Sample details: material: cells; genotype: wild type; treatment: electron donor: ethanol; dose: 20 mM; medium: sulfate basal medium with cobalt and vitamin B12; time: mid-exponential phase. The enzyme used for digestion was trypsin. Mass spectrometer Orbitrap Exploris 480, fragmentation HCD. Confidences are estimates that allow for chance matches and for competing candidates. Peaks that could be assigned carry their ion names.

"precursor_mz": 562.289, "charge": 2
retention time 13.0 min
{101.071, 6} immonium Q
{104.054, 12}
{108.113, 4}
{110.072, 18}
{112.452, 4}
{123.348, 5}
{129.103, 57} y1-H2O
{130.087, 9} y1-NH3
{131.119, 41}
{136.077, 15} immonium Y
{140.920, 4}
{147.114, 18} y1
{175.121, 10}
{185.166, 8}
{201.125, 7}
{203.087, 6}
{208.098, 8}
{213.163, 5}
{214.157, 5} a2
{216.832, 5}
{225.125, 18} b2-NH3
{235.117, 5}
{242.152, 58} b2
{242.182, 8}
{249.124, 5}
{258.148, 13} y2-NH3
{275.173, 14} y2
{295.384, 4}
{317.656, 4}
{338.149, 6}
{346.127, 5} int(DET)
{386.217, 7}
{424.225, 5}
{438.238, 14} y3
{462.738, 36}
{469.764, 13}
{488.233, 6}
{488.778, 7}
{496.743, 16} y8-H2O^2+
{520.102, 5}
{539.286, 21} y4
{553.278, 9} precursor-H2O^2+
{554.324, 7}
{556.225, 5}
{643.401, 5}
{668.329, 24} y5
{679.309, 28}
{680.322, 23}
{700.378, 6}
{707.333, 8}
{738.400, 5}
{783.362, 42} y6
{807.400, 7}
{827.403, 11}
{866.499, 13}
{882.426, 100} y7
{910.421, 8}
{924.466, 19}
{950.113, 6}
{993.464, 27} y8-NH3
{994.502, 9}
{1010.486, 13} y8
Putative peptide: IQVDETYQK
Probability: 99%
Calculated monoisotopic mass: 1122.5557 Da
Matched intensity: 54%
Cleavages seen: 8 of 8
Stretches of unproven order: none